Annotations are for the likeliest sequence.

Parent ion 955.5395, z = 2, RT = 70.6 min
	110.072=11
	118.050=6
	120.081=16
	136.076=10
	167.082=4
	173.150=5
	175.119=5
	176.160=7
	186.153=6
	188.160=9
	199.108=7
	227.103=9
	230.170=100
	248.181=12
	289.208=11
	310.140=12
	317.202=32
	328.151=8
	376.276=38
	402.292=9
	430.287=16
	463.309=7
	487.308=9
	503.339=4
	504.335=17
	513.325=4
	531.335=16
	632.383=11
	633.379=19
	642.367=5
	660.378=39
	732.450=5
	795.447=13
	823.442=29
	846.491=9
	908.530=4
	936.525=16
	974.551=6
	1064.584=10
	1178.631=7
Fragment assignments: y1 +K[+229.1629] = 376.28, y2 +Q = 504.34, y3 +E = 633.38, y4 +V = 732.45, y5 +N = 846.49, y6 +Q = 974.55, b1 +[+229.1629]-S = 317.20, b2 +L = 430.29, b3 +T = 531.34, b4 +E = 660.38, b5 +Y = 823.44, b6 +L = 936.53, b7 +Q = 1064.58, b8 +N = 1178.63, y2-NH3 = 487.31, b3-H2O = 513.33, b4-H2O = 642.37, a1 = 289.21, a2 = 402.29, a3 = 503.34, a4 = 632.38, a5 = 795.45, a6 = 908.53, imm Y = 136.08, tag ion = 230.17
Putative peptide: [+229.1629]-SLTEYLQNVEQK[+229.1629]
Assignment confidence: confident
Mods: a TMT 6/10/11-plex tag on the N-terminus and a TMT 6/10/11-plex tag on K12
Elemental formula: C79[13C]8H142N18[15N]2O27
Monoisotopic mass: 1909.0562 Da
Precursor mass error: +4.3 ppm
Explained intensity: 78%
From protein: Kinesin-1 heavy chain (Kif5b, Q61768)
Position in protein: 645-656
Order not fixed by the main ion series: none

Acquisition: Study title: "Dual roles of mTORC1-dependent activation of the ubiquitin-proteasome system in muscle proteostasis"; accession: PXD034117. The analysed material came from Mus musculus. Gastrocnemius or tibialis anterior lysed in SDC, trypsin digested, TMT 10-plex labeled, high-pH fractionated into 12 fractions; nanoLC (EASY-nLC 1000, C18, 90 min gradient) on Q Exactive HF, HCD. Sample details: material: skeletal muscle. The protease here was trypsin. Instrument of acquisition: Q Exactive HF.